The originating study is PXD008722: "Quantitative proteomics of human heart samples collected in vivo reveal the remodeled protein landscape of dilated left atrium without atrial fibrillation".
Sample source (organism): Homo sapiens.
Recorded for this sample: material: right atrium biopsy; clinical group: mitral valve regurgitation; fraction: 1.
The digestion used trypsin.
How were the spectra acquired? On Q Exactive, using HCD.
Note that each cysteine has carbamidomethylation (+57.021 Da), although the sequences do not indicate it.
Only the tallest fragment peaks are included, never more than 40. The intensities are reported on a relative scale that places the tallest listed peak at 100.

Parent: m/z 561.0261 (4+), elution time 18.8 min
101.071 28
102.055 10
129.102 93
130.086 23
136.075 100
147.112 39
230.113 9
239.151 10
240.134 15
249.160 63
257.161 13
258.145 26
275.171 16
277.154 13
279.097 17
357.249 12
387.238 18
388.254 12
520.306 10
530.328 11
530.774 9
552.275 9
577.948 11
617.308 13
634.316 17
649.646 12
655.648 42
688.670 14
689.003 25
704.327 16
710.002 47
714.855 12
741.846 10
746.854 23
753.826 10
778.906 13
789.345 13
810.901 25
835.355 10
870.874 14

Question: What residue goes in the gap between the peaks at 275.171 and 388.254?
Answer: Observed difference: 113.083. Matching residue: leucine or isoleucine (L/I). Residue mass: 113.084.

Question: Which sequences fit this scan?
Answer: IYDTQKEM(+15.99)DREASQAALQK
Posterior probability: 99%

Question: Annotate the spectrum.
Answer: imm Q (101.071), imm E (102.055), y1-H2O (129.102), y1-NH3 (130.086), imm Y (136.075), y1 (147.112), int TQ (230.113), a2 (249.160), y2-H2O (257.161), y2-NH3 (258.145), y2 (275.171), b2 (277.154), int YD (279.097), y3 (388.254), y5 (530.328), y16+++ (617.308), y17+++ (655.648), y18+++ (710.002), y13-CH4SO++ (714.855), y13++ (746.854), y14-CH4SO++ (778.906), y14++ (810.901)

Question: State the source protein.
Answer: Cocaine esterase (CES2, O00748), residues 356 to 374.

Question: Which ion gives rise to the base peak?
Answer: That's imm Y at m/z 136.075, in other words the immonium ion of tyrosine.

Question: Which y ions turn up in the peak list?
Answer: y1, y2, y3, y5, y13, y14, y16, y17 and y18.